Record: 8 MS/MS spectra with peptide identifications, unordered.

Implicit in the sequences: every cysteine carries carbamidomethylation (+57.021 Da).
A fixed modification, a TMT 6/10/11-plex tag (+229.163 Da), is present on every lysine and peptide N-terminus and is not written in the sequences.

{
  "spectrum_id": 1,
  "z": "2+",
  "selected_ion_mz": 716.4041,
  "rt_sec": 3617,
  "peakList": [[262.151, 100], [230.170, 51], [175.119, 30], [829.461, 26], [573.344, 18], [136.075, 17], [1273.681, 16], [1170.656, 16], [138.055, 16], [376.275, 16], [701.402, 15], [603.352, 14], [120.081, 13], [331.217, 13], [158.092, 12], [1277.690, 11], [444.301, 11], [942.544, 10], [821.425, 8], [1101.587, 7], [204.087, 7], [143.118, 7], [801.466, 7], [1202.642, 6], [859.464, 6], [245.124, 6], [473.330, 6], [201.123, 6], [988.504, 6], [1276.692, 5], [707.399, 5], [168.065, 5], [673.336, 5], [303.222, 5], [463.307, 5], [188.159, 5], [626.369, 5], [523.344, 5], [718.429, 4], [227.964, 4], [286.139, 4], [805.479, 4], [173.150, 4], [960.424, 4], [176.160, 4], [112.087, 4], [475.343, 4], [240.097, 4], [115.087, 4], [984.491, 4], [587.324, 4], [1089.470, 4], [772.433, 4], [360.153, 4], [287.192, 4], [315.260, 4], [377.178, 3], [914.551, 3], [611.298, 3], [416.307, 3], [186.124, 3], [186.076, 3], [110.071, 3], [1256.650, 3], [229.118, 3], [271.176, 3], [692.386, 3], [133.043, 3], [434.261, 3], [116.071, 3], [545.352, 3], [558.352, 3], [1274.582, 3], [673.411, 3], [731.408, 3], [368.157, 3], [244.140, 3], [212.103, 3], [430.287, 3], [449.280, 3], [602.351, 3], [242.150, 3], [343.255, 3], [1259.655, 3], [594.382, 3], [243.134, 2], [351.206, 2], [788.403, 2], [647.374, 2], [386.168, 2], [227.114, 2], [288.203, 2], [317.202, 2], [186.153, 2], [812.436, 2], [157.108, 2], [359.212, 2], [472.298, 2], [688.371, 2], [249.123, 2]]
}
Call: TLEQQIIDSR
Confidence in the match: 0.99
Theoretical neutral mass: 1430.7932 Da
Share of listed intensity explained: 56%
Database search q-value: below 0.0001
Neutral mass: 1430.794 Da
Residues whose order the peaks leave open: none
Peak labels:
  112.087 imm. R-NH3
  157.108 y1-H2O
  158.092 y1-NH3
  175.119 y1
  201.123 internal ID-CO
  229.118 internal ID
  230.170 intact tag
  242.150 internal QI
  243.134 internal LE
  244.140 y2-H2O
  245.124 y2-NH3
  262.151 y2
  303.222 a1
  331.217 b1
  360.153 y3-NH3
  368.157 internal EQQ-H2O
  377.178 y3
  386.168 internal EQQ
  416.307 a2
  444.301 b2
  545.352 a3
  573.344 b3
  673.411 a4
  701.402 b4
  707.399 parent-H2O++
  731.408 y6
  801.466 a5
  812.436 b5-NH3
  829.461 b5
  859.464 y7
  914.551 a6
  942.544 b6
  988.504 y8
  1101.587 y9
  1170.656 b8

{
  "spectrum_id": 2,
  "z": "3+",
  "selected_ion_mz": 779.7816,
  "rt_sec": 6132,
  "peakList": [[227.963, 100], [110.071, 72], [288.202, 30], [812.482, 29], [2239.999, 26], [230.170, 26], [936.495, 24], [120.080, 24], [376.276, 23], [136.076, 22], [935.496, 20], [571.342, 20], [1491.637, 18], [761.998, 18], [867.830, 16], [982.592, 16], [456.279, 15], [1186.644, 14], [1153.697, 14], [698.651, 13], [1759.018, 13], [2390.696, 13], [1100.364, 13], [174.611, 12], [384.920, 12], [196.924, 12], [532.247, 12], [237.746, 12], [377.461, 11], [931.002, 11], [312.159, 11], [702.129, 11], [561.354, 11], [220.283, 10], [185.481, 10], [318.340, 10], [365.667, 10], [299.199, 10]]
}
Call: VQNIAGVAVAHINGFISELR
Confidence in the match: 0.90
Theoretical neutral mass: 2336.3168 Da
Share of listed intensity explained: 32%
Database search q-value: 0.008
Neutral mass: 2336.323 Da
Residues whose order the peaks leave open: V1-N3, I4-G6, V7-A8, V9-I12, N13-E18, L19-R20
Peak labels:
  110.071 imm. H
  120.080 imm. F
  230.170 intact tag
  288.202 y2
  571.342 b3
  812.482 b6
  935.496 y8
  982.592 b8

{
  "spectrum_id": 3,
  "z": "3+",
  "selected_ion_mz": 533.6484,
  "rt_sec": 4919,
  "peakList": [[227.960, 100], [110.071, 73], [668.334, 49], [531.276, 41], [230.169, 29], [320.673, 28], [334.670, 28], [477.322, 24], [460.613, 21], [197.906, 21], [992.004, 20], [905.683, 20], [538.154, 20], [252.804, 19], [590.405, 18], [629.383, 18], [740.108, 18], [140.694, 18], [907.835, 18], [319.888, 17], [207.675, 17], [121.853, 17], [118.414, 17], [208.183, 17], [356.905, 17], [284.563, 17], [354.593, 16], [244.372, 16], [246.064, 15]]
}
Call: WDHLLDLTK
Confidence in the match: 0.99
Theoretical neutral mass: 1597.9234 Da
Share of listed intensity explained: 35%
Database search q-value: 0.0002
Neutral mass: 1597.923 Da
Residues whose order the peaks leave open: W1-D2, L4-D6, T8-K9
Peak labels:
  110.071 imm. H
  230.169 intact tag
  334.670 b3++
  477.322 y2
  531.276 b2
  590.405 y3
  668.334 b3

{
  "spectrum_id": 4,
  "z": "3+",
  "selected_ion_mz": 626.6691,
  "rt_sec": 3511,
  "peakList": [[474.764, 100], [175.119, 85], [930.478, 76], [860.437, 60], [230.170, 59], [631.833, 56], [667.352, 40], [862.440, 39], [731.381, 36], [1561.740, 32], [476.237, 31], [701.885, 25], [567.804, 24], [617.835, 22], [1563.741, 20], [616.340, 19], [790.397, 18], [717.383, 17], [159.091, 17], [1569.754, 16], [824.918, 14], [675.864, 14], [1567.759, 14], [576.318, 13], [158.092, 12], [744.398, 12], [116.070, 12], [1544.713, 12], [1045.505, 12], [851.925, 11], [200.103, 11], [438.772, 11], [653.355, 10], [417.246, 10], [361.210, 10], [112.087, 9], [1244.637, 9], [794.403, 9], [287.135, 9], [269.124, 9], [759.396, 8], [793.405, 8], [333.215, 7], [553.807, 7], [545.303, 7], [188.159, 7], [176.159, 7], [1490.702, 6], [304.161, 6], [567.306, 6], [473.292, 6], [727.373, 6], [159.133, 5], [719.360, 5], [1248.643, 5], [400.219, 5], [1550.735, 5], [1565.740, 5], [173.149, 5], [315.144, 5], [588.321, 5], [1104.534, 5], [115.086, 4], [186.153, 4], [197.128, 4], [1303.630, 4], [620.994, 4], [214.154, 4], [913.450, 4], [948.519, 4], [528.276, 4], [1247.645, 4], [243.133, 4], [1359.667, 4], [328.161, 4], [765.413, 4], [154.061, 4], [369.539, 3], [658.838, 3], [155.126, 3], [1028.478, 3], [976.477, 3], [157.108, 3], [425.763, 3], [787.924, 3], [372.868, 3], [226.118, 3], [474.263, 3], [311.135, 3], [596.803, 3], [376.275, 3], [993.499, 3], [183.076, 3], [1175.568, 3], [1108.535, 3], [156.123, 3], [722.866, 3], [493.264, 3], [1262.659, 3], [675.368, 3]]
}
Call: MDKDWQAQIER
Confidence in the match: 0.99
Theoretical neutral mass: 1876.9871 Da
Share of listed intensity explained: 60%
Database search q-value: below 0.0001
Neutral mass: 1876.985 Da
Residues whose order the peaks leave open: none
Peak labels:
  112.087 imm. R-NH3
  157.108 y1-H2O
  158.092 y1-NH3
  159.091 imm. W
  175.119 y1
  200.103 internal QA
  230.170 intact tag
  243.133 internal IE
  287.135 y2-NH3
  304.161 y2
  315.144 internal WQ
  328.161 internal QAQ
  333.215 a1
  361.210 b1
  400.219 y3-NH3
  417.246 y3
  473.292 internal DK
  474.764 b4++
  476.237 b2
  528.276 y4-NH3
  545.303 y4
  567.804 b5++
  588.321 internal DKD
  616.340 y5
  620.994 parent-NH3+++
  631.833 b6++
  658.838 b7-NH3++
  667.352 b7++
  701.885 y9++
  722.866 b8-NH3++
  727.373 y6-NH3
  731.381 b8++
  744.398 y6
  759.396 y10++
  787.924 b9++
  913.450 y7-NH3
  930.478 y7
  948.519 b4
  1028.478 y8-NH3
  1045.505 y8
  1244.637 b6-H2O
  1262.659 b6

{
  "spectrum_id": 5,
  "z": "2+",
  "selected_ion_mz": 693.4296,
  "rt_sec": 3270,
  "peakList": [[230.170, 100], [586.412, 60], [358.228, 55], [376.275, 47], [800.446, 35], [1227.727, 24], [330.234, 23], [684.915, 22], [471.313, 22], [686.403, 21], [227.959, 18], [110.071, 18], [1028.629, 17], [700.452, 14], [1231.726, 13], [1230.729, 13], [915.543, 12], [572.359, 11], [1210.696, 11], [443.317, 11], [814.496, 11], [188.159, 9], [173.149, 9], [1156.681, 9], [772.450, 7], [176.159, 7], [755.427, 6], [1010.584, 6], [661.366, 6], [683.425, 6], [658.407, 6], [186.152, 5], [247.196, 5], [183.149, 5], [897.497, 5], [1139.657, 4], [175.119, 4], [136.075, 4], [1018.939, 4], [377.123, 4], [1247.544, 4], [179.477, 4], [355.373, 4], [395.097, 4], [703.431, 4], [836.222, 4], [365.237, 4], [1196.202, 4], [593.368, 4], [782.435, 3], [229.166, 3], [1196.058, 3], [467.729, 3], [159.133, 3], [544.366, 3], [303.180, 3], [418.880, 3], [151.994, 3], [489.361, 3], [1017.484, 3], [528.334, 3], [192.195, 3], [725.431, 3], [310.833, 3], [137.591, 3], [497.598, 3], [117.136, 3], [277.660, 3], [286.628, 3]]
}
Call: QLTNNPLK
Confidence in the match: 0.99
Theoretical neutral mass: 1384.8444 Da
Share of listed intensity explained: 65%
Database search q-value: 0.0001
Neutral mass: 1384.845 Da
Residues whose order the peaks leave open: none
Peak labels:
  230.170 intact tag
  330.234 a1
  358.228 b1
  376.275 y1
  443.317 a2
  471.313 b2
  489.361 y2
  544.366 a3
  572.359 b3
  586.412 y3
  658.407 a4
  683.425 y4-NH3
  684.915 parent-NH3++
  686.403 b4
  700.452 y4
  772.450 a5
  782.435 b5-H2O
  800.446 b5
  814.496 y5
  897.497 b6
  915.543 y6
  1010.584 b7
  1028.629 y7

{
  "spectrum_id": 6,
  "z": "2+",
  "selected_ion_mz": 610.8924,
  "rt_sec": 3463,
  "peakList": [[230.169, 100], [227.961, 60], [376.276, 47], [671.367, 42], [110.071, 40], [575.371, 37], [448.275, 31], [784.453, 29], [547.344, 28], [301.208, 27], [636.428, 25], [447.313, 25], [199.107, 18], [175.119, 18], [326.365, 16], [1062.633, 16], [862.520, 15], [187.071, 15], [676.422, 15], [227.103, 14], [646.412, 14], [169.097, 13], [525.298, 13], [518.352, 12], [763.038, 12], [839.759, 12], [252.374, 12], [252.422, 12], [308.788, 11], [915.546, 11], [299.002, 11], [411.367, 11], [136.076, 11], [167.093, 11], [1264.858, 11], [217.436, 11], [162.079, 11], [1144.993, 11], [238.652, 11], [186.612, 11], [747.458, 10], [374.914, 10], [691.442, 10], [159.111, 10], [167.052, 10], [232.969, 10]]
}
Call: AFVVQAK
Confidence in the match: 0.98
Theoretical neutral mass: 1219.7694 Da
Share of listed intensity explained: 34%
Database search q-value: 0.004
Neutral mass: 1219.770 Da
Residues whose order the peaks leave open: none
Peak labels:
  230.169 intact tag
  301.208 b1
  376.276 y1
  447.313 y2
  448.275 b2
  547.344 b3
  575.371 y3
  646.412 b4

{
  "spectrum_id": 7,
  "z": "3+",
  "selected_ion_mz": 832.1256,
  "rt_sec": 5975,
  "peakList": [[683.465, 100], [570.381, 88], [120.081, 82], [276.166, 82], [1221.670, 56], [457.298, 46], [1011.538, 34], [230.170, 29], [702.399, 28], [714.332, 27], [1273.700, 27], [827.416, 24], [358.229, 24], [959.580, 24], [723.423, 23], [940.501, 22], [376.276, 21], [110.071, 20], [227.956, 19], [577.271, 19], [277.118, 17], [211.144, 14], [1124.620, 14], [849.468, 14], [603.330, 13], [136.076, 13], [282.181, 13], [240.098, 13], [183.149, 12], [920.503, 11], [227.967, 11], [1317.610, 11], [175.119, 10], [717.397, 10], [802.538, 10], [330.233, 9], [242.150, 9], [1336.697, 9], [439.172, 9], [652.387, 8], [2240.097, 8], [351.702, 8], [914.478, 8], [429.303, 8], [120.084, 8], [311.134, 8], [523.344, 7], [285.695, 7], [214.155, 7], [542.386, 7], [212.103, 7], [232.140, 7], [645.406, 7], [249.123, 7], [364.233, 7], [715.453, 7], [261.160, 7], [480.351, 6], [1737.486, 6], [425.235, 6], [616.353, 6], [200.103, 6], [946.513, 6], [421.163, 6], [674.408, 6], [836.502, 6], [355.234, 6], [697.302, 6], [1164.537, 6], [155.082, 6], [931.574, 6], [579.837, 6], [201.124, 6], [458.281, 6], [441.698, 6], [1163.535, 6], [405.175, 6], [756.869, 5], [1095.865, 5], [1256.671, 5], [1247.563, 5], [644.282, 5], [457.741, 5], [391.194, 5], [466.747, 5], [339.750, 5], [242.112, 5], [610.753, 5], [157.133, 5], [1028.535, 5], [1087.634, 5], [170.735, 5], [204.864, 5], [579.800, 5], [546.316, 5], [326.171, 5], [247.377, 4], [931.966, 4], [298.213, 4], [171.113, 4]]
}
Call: QVLIFEQADPLALLHWDTR
Confidence in the match: 0.99
Theoretical neutral mass: 2493.3583 Da
Share of listed intensity explained: 65%
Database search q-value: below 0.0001
Neutral mass: 2493.355 Da
Residues whose order the peaks leave open: F5-E6
Peak labels:
  110.071 imm. H
  120.081 imm. F
  175.119 y1
  183.149 internal PL-CO
  200.103 internal QA
  211.144 internal PL
  230.170 intact tag
  249.123 internal FE-CO
  261.160 internal IF
  276.166 y2
  277.118 internal FE
  282.181 internal PLA
  298.213 internal LAL
  326.171 internal DPL
  330.233 a1
  358.229 b1
  364.233 internal LLH
  391.194 y3
  405.175 internal FEQ
  429.303 a2
  439.172 internal HWD
  457.298 b2
  542.386 a3
  570.381 b3
  577.271 y4
  645.406 internal PLALLH
  683.465 b4
  697.302 y5-NH3
  714.332 y5
  827.416 y6
  940.501 y7
  959.580 b6
  1011.538 y8
  1087.634 b7
  1124.620 y9
  1221.670 y10
  1256.671 b9-NH3
  1273.700 b9
  1336.697 y11

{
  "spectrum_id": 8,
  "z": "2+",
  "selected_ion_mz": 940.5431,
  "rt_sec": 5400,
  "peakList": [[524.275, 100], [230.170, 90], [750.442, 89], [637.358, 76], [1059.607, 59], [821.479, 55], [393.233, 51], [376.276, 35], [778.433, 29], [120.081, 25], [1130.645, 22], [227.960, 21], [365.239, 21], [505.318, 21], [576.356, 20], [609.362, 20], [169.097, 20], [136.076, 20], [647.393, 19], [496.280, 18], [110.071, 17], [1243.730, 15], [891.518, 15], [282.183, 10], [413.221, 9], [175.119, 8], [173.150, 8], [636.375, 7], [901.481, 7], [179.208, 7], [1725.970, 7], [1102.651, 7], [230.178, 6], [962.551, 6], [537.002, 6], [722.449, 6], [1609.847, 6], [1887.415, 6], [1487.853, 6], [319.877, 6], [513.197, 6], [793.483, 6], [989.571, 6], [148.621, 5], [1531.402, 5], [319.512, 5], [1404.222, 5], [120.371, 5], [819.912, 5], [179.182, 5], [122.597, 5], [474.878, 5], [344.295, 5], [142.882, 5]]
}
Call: YMILAPAIMAAEK
Confidence in the match: 0.99
Theoretical neutral mass: 1879.0717 Da
Share of listed intensity explained: 81%
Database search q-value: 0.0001
Neutral mass: 1879.072 Da
Residues whose order the peaks leave open: none
Peak labels:
  136.076 imm. Y
  169.097 internal AP
  230.170 intact tag
  282.183 internal LAP
  365.239 a1
  376.276 y1
  393.233 b1
  413.221 internal PAIM
  496.280 a2
  505.318 y2
  524.275 b2
  576.356 y3
  609.362 a3
  637.358 b3
  647.393 y4
  722.449 a4
  750.442 b4
  778.433 y5
  793.483 a5
  821.479 b5
  891.518 y6
  962.551 y7
  989.571 b7
  1059.607 y8
  1102.651 b8
  1130.645 y9
  1243.730 y10
  1487.853 y12

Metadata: The material is from Drosophila melanogaster. Experimental condition: material: embryos; time: 18-24 h after egg laying; extract: anti-HA immunoprecipitation; mixed conditions: BRWD3-HA IP and Oregon-R control IP, 3 replicates each. The sample was digested using trypsin. Data were collected with HCD fragmentation on Orbitrap Fusion.